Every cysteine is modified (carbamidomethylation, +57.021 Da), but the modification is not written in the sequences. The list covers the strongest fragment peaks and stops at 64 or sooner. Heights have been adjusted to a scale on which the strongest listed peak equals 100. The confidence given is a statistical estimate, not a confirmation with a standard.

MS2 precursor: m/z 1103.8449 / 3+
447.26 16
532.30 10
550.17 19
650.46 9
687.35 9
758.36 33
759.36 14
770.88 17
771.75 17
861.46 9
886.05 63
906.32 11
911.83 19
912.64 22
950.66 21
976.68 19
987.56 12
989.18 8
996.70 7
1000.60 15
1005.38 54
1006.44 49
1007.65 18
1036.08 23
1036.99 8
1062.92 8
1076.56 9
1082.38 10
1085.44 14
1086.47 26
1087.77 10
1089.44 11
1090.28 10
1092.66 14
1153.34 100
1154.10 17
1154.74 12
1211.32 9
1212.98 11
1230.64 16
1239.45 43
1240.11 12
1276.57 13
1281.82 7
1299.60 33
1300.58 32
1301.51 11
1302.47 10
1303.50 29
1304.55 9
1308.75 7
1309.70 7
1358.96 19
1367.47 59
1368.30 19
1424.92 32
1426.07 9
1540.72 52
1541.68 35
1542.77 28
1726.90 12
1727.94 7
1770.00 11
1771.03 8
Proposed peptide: GFSGLDGAKGDAGPAGPKGEPGSP[+15.9949]GENGAP[+15.9949]GQMGPR
Confidence: 0.35
Assigned peaks: 1153.34 is y25^2, 1367.47 is y30^2, 1005.38 is b11 or y21^2, 1540.72 is y16, 1239.45 is y27^2, 1541.68 is y16 isotope, 758.36 is y7, 1299.60 is y13, 1300.58 is y13 isotope, 1424.92 is y31^2, 1303.50 is y28^2, 1036.08 is y34^3, 976.68 is y20^2, 911.83 is y30^3, 770.88 is y16^2 or b26^3, 1230.64 is b14, 1000.60 is y10, 759.36 is y7 isotope, 1276.57 is b29^2, 1726.90 is y18, 987.56 is b11-H2O, 1212.98 is b27^2, 1770.00 is b20, 1089.44 is y23^2, 1076.56 is b12, 650.46 is y13^2, 687.35 is b8-H2O, 1062.92 is b24^2, 1771.03 is b20 isotope, 1727.94 is y18 isotope, 1281.82 is y13-H2O

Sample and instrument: Sample origin: Mus musculus. The sample: strain: C57BL/6J; material: soleus muscle; treatment: hypergravity. Protease: trypsin. Data were collected on LTQ Orbitrap Elite. Fragment tolerance: 0.5 m/z.